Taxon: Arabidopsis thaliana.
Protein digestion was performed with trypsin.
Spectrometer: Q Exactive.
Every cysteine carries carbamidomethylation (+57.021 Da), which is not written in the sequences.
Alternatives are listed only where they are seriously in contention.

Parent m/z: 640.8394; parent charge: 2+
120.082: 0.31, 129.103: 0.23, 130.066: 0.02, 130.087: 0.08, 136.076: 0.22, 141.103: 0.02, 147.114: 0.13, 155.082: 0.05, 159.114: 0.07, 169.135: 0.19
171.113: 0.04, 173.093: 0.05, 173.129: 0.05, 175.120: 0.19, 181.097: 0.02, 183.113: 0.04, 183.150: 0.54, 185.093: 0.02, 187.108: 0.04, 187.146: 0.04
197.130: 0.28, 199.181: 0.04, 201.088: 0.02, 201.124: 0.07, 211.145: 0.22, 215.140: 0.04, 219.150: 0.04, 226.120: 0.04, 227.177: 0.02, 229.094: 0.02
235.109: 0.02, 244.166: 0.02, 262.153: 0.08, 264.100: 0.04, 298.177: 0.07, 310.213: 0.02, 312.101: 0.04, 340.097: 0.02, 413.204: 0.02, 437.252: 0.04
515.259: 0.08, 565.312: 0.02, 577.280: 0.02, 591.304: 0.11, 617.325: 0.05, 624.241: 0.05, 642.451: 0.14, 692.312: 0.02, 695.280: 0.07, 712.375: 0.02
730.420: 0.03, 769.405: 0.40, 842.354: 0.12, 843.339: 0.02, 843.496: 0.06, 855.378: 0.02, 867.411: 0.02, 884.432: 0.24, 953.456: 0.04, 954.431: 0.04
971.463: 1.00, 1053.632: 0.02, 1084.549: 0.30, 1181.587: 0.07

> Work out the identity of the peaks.
- 120.082: immonium F
- 136.076: immonium Y
- 169.135: a2+
- 173.129: internal-IS-CO
- 175.120: y1+
- 183.113: internal-IS-H2O
- 183.150: internal-PI-CO
- 197.130: b2+
- 201.124: internal-IS
- 211.145: internal-PI
- 298.177: internal-PIS
- 310.213: b3+
- 413.204: internal-PISN(+0.98)
- 437.252: y3+
- 565.312: y4+
- 591.304: y10++
- 712.375: y5+
- 769.405: y6+
- 867.411: y7-NH3+
- 884.432: y7+
- 953.456: y8-H2O+
- 954.431: y8-NH3+
- 971.463: y8+
- 1084.549: y9+
- 1181.587: y10+

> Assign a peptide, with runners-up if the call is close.
VPISN(+0.98)GFQYVR - 0.99

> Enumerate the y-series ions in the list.
y1, y3, y4, y5, y6, y7, y8, y9 and y10.

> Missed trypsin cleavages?
Zero.

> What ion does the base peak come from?
m/z 971.463 = y8+; the last 8 residues (SNGFQYVR), charge 1+.

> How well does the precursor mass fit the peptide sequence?
The error is +6.4 ppm relative to the theoretical m/z of 640.8353.